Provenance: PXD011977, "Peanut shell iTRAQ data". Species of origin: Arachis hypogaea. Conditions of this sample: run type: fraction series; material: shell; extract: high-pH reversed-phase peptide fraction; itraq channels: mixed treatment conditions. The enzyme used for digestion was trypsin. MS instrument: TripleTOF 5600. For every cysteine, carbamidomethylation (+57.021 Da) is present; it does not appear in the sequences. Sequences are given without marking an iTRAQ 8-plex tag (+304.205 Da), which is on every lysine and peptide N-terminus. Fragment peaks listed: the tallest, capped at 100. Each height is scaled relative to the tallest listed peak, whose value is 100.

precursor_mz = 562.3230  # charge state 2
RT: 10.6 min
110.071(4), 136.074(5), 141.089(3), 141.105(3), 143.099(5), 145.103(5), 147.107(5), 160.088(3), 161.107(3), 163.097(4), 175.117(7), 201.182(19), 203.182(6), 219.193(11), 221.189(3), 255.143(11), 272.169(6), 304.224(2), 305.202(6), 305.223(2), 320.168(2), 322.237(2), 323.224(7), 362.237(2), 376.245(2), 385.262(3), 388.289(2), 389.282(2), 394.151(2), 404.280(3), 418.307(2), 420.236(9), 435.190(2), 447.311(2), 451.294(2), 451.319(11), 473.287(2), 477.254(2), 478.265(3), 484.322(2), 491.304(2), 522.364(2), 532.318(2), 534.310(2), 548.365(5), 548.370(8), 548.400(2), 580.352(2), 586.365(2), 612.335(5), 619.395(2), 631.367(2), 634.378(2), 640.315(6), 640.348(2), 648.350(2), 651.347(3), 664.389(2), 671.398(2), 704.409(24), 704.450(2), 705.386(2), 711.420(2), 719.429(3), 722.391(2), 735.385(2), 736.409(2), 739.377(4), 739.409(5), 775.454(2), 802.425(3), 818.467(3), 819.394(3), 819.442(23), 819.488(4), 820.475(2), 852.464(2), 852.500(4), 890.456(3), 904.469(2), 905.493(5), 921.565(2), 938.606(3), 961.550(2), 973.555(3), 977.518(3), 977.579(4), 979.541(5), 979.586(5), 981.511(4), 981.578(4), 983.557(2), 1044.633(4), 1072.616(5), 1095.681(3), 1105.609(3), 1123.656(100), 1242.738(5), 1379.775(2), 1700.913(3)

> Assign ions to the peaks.
704.409 [y6], 255.143 [y2-NH3], 420.236 [b1], 175.117 [y1], 640.315 [b3], 272.169 [y2], 612.335 [a3], 136.074 [imm. Y], 739.377 [b4], 385.262 [y3], 477.254 [b2], 852.464 [b5], 484.322 [y4]

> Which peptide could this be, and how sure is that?
N[+0.9840]GYVLPR 99%